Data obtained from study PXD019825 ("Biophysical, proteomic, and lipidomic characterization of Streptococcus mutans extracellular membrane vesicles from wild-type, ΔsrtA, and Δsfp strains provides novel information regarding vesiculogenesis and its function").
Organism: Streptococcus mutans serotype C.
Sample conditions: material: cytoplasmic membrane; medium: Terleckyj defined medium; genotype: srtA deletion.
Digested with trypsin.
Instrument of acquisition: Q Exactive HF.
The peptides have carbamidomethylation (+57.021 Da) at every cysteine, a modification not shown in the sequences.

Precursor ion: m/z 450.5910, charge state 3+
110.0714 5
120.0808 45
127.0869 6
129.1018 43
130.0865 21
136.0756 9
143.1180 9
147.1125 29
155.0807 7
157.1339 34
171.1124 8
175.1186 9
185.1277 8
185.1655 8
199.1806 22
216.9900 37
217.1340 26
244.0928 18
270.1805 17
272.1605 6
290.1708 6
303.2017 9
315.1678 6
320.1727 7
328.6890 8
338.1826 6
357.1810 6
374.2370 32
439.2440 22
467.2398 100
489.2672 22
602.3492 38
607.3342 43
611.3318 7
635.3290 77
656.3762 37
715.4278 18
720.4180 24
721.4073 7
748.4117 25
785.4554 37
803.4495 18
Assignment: RYFPALLDAGVK - almost certain, 99%
Modified residues: none; Formula: C64H100N16O16; Calculated mass: 1348.7503 Da; Precursor error: +0.6 ppm; Bond coverage: 8 of 11; Source protein: Uncharacterized protein SMU_988 (SMU_988, P34001); Neutral mass: 1348.751 Da; Residues whose order the peaks leave open: R1-Y2, P4-A5, G10-V11
Fragment matches: F immonium = 120.0808, y1-H2O = 129.1018, y1-NH3 = 130.0865, Y immonium = 136.0756, y1 = 147.1125, internal AL-CO = 157.1339, internal AL = 185.1277, internal DAG = 244.0928, y3 = 303.2017, b2 = 320.1727, y4 = 374.2370, a3 = 439.2440, b3 = 467.2398, y5 = 489.2672, y6 = 602.3492, a5 = 607.3342, b5 = 635.3290, y7 = 715.4278, a6 = 720.4180, b6 = 748.4117